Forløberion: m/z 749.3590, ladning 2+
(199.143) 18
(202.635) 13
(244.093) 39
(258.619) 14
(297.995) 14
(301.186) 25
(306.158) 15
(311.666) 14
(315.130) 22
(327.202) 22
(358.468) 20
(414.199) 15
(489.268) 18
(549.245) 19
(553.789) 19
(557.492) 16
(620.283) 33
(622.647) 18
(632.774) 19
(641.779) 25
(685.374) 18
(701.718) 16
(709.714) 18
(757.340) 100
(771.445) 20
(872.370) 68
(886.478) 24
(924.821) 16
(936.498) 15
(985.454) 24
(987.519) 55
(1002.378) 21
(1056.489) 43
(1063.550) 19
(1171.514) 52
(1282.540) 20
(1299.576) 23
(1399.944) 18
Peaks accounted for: 549.245: y4, 620.283: y5 +A, 757.340: y6 +H, 872.370: y7 +D, 985.454: y8 +I, 1056.489: y9 +A, 1171.514: y10 +D, 1299.576: y11 +Q, 199.143: b2 +VV, 327.202: b3 +Q, 1282.540: y11-NH3, 641.779: y11-NH3^2, 244.093: internal QD, 315.130: internal QDA, 414.199: internal VQDA
Candidates: {"VVQDAIDHAMENR": "99%"}
Formula: C61H100N20O22S
Precursor error: -0.5 ppm
Share of listed intensity explained: 54%
Protein's organism: Chlorobaculum tepidum
Order taken from the database: M10-R13

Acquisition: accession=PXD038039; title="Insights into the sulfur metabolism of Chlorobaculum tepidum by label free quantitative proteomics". The sample material stems from Chlorobaculum tepidum TLS. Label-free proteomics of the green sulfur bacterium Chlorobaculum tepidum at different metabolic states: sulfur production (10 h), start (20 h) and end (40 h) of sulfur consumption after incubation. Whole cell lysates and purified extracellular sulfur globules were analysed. Conditions of this sample: material: whole cell lysate; time: 40 hours post incubation. Proteins were proteolysed with trypsin. Fragmentation was done with HCD.